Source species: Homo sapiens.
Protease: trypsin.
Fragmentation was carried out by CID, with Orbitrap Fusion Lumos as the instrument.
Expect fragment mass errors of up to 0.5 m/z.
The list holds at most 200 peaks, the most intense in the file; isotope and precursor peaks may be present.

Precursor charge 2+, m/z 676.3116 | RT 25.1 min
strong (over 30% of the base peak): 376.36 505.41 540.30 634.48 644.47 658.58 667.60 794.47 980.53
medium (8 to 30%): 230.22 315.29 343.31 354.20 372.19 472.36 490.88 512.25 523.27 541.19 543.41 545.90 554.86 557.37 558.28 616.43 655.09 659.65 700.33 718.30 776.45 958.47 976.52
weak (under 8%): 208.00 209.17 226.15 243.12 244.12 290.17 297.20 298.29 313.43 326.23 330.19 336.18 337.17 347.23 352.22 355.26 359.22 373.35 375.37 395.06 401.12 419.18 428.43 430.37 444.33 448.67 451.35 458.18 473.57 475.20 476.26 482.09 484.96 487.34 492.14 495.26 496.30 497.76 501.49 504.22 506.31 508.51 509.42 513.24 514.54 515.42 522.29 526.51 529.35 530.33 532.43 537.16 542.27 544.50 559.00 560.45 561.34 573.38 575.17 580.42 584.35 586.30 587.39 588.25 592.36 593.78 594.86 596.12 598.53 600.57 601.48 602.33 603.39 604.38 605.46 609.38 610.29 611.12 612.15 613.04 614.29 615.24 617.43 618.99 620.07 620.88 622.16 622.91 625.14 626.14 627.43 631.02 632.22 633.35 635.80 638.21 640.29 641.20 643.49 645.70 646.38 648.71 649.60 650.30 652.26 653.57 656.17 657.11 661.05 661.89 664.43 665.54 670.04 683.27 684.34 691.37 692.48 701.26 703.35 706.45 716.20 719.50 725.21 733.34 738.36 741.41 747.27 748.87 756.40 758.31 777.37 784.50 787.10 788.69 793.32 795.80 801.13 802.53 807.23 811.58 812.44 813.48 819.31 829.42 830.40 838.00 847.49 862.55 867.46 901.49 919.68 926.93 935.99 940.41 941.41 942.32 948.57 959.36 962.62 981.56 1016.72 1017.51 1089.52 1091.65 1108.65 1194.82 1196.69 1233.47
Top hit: ENQWC[Carbamidomethyl]EEK[TMT6plex], 99%
Modified residues: carbamidomethylation on C5 and a TMT 6/10/11-plex tag on K8
Formula: C54[13C]4H87N14[15N]O20S
Mass error: +0.7 ppm
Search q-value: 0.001
Organism: Homo sapiens
Order not shown by the fragments: E1-N2
Assignments:
m/z 376.36: y1 +K[TMT6plex]
m/z 505.41: y2 +E
m/z 634.48: y3 +E
m/z 794.47: y4 +C[Carbamidomethyl]
m/z 980.53: y5 +W
m/z 490.88: y5²⁺
m/z 1108.65: y6 +Q
m/z 554.86: y6²⁺
m/z 372.19: b3 +ENQ
m/z 558.28: b4 +W
m/z 718.30: b5 +C[Carbamidomethyl]
m/z 847.49: b6 +E
m/z 976.52: b7 +E
m/z 487.34: y2-H2O
m/z 616.43: y3-H2O
m/z 776.45: y4-H2O
m/z 545.90: y6-H2O²⁺
m/z 226.15: b2-H2O
m/z 354.20: b3-H2O
m/z 540.30: b4-H2O
m/z 700.33: b5-H2O
m/z 829.42: b6-H2O
m/z 958.47: b7-H2O
m/z 530.33: a4
m/z 667.60: precursor-H2O²⁺
m/z 373.35: b3+i
m/z 506.31: y2+i
m/z 541.19: b4-H2O+i
m/z 719.50: b5+i
m/z 777.37: y4-H2O+i
m/z 981.56: y5+i